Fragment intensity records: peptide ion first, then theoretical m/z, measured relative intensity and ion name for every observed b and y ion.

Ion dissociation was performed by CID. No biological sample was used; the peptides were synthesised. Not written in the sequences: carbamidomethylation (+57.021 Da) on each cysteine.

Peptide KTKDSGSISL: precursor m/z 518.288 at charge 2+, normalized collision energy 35
219.134	588	y2
230.150	59	b2
332.218	59	y3
352.682	29	b7++
358.245	118	b3
403.716	29	y8++
409.224	206	b8++
452.740	646	b9++
454.240	44	y9++
473.272	220	b4
476.271	15	y5
560.304	73	b5
563.304	162	y6
617.325	59	b6
678.330	29	y7
704.357	147	b7
806.425	118	y8
817.441	999	b8
904.473	132	b9
907.473	470	y9

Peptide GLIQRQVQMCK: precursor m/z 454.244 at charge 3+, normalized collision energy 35
147.113	20	y1
171.113	110	b2
283.625	20	y4++
284.197	130	b3
307.143	20	y2
333.159	40	y5++
348.711	60	b6++
397.188	899	y6++
398.245	460	b7++
412.255	50	b4
438.184	130	y3
462.275	20	b8++
475.239	260	y7++
539.268	969	y8++
566.242	310	y4
568.357	50	b5
595.810	999	y9++
607.810	50	b10++
665.311	70	y5
696.415	40	b6
793.370	20	y6
795.484	30	b7

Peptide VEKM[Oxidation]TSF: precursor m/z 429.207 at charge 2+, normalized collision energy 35
166.086	260	y1
229.118	400	b2
253.118	110	y2
303.152	10	b5++
315.152	40	y5++
346.668	160	b6++
354.166	30	y3
357.213	20	b3
379.673	70	y6++
501.201	20	y4
504.249	60	b4
605.296	110	b5
629.296	999	y5
692.328	360	b6
758.339	190	y6

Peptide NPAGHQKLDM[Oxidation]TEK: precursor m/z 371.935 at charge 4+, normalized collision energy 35
147.113	90	y1
189.105	20	y3++
212.103	10	b2
245.130	20	b7+++
262.623	70	y4++
276.155	70	y2
283.140	90	b3
294.153	100	y7+++
303.143	20	b6++
320.136	40	y5++
321.167	310	b9+++
336.839	90	y8+++
340.162	130	b4
377.203	160	y3
382.525	40	y9+++
401.533	20	y10+++
403.861	30	b11+++
423.733	160	b8++
425.212	140	y11+++
440.726	210	y7++
446.875	410	b12+++
457.563	999	y12+++
477.220	200	b5
481.246	160	b9++
504.755	10	y8++
524.238	110	y4
554.764	30	b10++
573.285	20	y9++
605.279	20	b6
637.314	20	y11++
639.265	30	y5

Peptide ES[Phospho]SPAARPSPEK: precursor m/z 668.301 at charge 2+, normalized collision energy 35
373.208	100	y3
438.684	10	b8++
460.240	20	y4
476.764	430	y9++
520.280	999	y10++
557.293	310	y5
595.248	40	b11++
603.779	180	y11++
623.207	50	b6
713.394	180	y6
779.308	110	b7
784.431	50	y7
855.468	30	y8
876.361	10	b8
952.521	70	y9
963.393	10	b9
1039.553	10	y10
1189.489	70	b11

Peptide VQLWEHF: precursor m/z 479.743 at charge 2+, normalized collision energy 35
166.086	50	y1
228.134	460	b2
303.145	40	y2
341.218	160	b3
366.179	20	y5++
397.203	90	b6++
430.208	100	y6++
432.188	60	y3
527.298	20	b4
618.267	290	y4
656.340	10	b5
731.351	999	y5
793.399	60	b6
859.410	30	y6

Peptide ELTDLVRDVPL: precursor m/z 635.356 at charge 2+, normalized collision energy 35
229.155	430	y2
521.282	50	b9++
569.809	60	b10++
570.835	30	y10++
572.293	20	b5
599.351	70	y5
671.361	30	b6
698.420	30	y6
811.504	10	y7
827.462	10	b7
942.489	20	b8
1027.578	20	y9
1041.557	999	b9

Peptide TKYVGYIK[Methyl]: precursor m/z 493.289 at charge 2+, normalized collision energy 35
161.128	20	y1
230.150	210	b2
274.213	20	y2
378.718	20	y6++
393.213	110	b3
437.276	20	y3
442.766	90	y7++
593.366	290	y5
756.429	999	y6
825.451	30	b7

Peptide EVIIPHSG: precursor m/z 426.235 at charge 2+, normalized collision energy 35
229.118	40	b2
312.179	30	y6++
342.202	20	b3
397.183	999	y4
455.286	10	b4
510.267	170	y5
623.351	100	y6

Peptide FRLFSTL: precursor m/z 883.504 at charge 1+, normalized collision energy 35
304.177	370	b2
320.182	30	y3
417.261	210	b3
467.250	80	y4
564.329	370	b4
580.334	170	y5
651.361	460	b5
736.435	410	y6
752.409	999	b6

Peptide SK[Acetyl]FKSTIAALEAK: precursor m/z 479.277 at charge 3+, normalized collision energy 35
218.150	130	y2
230.642	20	y4++
258.145	100	b2
266.160	40	y5++
301.679	200	y6++
347.193	90	y3
358.221	110	y7++
361.198	80	b6++
405.213	50	b3
408.745	290	y8++
417.740	360	b7++
452.261	10	y9++
453.258	330	b8++
460.277	370	y4
488.777	80	b9++
516.308	20	y10++
531.314	559	y5
533.308	60	b4
545.319	100	b10++
589.843	350	y11++
602.351	999	y6
609.840	90	b11++
620.340	30	b5
645.359	20	b12++
674.895	20	y12++
715.435	80	y7
721.388	220	b6
816.483	30	y8
834.472	160	b7
905.509	40	b8
976.546	30	b9

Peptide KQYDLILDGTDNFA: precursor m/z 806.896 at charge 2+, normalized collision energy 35
237.123	20	y2
351.166	20	y3
420.224	20	b3
466.193	20	y4
535.251	150	b4
567.241	30	y5
574.303	10	b10++
624.262	190	y6
631.817	40	b11++
648.335	250	b5
688.838	90	b12++
739.289	500	y7
761.419	979	b6
762.372	999	b13++
852.373	669	y8
874.503	619	b7
965.457	200	y9
989.530	509	b8
1046.552	60	b9
1078.542	60	y10
1147.599	110	b10
1193.568	40	y11
1262.626	80	b11
1356.632	30	y12
1376.669	90	b12

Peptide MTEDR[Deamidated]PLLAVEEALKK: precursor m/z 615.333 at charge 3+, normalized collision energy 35
233.095	100	b2
362.138	20	b3
408.745	10	y7++
444.263	20	y8++
459.329	20	y4
477.165	50	b4
479.239	10	b8++
500.806	10	y9++
557.348	30	y10++
564.292	20	b10++
588.372	50	y5
605.874	490	y11++
634.250	20	b5
684.417	190	y12++
717.414	30	y6
741.930	330	y13++
785.395	170	b14++
806.451	999	y14++
816.483	20	y7
844.387	10	b7
849.443	70	b15++
856.975	609	y15++
887.520	20	y8
1210.741	20	y11

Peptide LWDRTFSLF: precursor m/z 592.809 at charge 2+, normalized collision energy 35
279.170	80	y2
300.171	20	b2
366.202	10	y3
453.727	350	b7++
510.269	999	b8++
513.271	10	y4
536.267	60	y8++
571.299	30	b4
672.346	10	b5
819.415	40	b6
885.446	50	y7
906.447	260	b7
1019.531	130	b8